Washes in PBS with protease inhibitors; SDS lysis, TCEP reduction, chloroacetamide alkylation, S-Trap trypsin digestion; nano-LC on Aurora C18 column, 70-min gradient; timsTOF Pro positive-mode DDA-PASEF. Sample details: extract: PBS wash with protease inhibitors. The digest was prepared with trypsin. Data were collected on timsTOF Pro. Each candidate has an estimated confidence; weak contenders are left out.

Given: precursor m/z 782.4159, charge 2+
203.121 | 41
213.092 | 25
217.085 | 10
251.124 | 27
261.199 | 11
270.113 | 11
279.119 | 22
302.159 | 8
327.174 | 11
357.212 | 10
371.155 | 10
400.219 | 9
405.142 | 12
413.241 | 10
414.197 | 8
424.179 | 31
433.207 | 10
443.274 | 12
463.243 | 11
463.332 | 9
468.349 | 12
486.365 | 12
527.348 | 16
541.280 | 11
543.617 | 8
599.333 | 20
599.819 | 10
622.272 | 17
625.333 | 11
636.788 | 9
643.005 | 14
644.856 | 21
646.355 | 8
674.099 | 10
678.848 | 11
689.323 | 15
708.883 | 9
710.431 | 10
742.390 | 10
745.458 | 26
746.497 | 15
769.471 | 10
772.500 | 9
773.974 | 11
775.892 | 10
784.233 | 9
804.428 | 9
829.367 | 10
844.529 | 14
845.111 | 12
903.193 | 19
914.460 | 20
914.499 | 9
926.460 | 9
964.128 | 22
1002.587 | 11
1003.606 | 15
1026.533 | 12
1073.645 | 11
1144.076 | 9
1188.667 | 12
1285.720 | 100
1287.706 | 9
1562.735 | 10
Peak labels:
m/z 251.124: a2
m/z 279.119: b2
m/z 371.155: internal PDAS
m/z 486.365: y4
m/z 708.883: y13^2+
m/z 745.458: y6
m/z 844.529: y7
m/z 1002.587: y9
m/z 1073.645: y10
m/z 1188.667: y11
m/z 1285.720: y12
Peptide matches:
1. FMPDASAVMQLLLK, probability 99%
Modifications: none | Calculated mass: 1562.8201 Da | Matched intensity: 27% | Bond coverage: 8 of 13 | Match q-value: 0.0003 | Residues the ladder does not order: S6-A7, M9-Q10, L11-K14